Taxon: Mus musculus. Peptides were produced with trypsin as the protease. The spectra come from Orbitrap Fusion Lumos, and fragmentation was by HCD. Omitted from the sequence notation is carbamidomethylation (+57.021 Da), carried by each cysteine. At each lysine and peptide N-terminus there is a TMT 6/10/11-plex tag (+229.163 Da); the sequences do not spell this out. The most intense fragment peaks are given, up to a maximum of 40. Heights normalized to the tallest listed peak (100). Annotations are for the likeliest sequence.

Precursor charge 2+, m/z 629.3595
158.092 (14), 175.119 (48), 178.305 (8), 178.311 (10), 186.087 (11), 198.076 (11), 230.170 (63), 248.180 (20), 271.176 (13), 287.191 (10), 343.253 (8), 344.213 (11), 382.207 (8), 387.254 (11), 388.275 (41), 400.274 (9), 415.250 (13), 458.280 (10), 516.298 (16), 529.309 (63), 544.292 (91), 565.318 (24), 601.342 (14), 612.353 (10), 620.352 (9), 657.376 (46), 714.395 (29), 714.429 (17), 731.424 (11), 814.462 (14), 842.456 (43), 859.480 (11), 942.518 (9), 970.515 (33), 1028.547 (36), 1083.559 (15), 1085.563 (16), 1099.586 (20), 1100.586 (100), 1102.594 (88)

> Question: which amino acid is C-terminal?
R, that is, arginine.

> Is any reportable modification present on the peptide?
No.

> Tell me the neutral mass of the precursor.
(m/z − 1.00728) × 2 = 1256.704 Da.

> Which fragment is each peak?
| m/z | ion |
|---|---|
| 158.092 | y1-NH3 |
| 175.119 | y1 |
| 230.170 | cleaved tag |
| 271.176 | y2-NH3 |
| 287.191 | b1 |
| 344.213 | b2 |
| 387.254 | a3 |
| 415.250 | b3 |
| 516.298 | a4 |
| 544.292 | b4 |
| 601.342 | y5 |
| 620.352 | p-H2O^2 |
| 657.376 | b5 |
| 714.395 | b6 |
| 714.429 | y6 |
| 814.462 | a7 |
| 842.456 | b7 |
| 942.518 | a8 |
| 970.515 | b8 |

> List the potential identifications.
GGAEIGQQIR
Confidence: 99%
Other candidates: none in contention